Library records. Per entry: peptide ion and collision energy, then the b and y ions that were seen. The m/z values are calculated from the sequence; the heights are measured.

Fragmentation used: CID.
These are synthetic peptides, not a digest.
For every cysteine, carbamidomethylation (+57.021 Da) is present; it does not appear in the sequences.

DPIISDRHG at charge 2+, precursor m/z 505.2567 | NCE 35
447.743(999) y8 2+
571.258(460) y5
684.342(370) y6
326.171(230) b3
439.255(130) b4
467.741(120) b8 2+
399.217(100) y7 2+
369.199(90) y3
797.415(80) b7
484.226(70) y4
213.098(40) y2
641.314(40) b6
526.287(30) b5
342.675(20) y6 2+

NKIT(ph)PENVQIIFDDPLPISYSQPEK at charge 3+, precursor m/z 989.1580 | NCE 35
1048.531(999) y9
838.394(470) y7
1258.668(410) y11
1297.133(390) b22 2+
373.208(310) y3
854.403(230) b14 2+
959.471(230) b16 2+
588.299(210) y5
818.399(190) y14 2+
1217.593(180) b10
951.478(160) y8
1330.677(140) b11
1373.695(140) y12
1488.722(140) y13
931.483(130) y16 2+
609.300(120) b10 2+
629.838(120) y11 2+
902.930(120) b15 2+
751.362(110) y6
1104.509(110) b9
524.769(100) y9 2+
1215.115(100) y21 2+
1635.790(100) y14
1707.799(100) b14
796.890(90) b13 2+
1161.615(90) y10
665.842(80) b11 2+
877.382(80) b7
874.941(70) y15 2+
1064.540(70) b18 2+
1189.588(70) b20 2+
439.194(60) b7 2+
376.185(50) y6 2+
687.351(50) y12 2+
1233.104(50) b21 2+
552.758(40) b9 2+
739.376(40) b12 2+
763.339(40) b6
976.450(40) b8
1007.998(40) b17 2+
1592.772(40) b13
501.267(30) y4
744.864(30) y13 2+
1166.589(30) y20 2+
1362.164(30) y23 2+
1410.181(30) b24 2+
1748.874(30) y15
356.229(20) b3
488.729(20) b8 2+
537.243(20) b4
1045.046(20) y18 2+
1305.622(20) y22 2+
1477.745(20) b12
1917.936(20) b16
581.311(10) y10 2+
634.296(10) b5
995.512(10) y17 2+
1345.659(10) b23 2+

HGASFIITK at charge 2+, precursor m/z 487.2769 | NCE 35
836.488(999) y8
726.393(909) b7
613.309(629) b6
248.160(609) y2
779.466(480) y7
708.429(400) y6
827.441(290) b8
195.088(280) b2
361.245(210) y3
414.224(180) b8 2+
500.225(150) b5
474.329(90) y4
266.125(80) b3
147.113(70) y1
621.397(70) y5
353.157(30) b4
363.700(30) b7 2+
307.158(20) b6 2+
354.718(20) y6 2+

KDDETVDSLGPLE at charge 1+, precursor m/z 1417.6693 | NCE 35
1003.458(999) b9
803.342(869) b7
1270.616(859) b12
1060.479(519) b10
688.315(210) b6
890.374(140) b8
1059.520(50) y10
1157.532(40) b11
528.303(30) y5
589.246(30) b5
615.335(30) y6
930.478(30) y9
1174.547(30) y11
415.219(20) y4
488.199(20) b4
730.362(20) y7
829.430(20) y8
1289.574(20) y12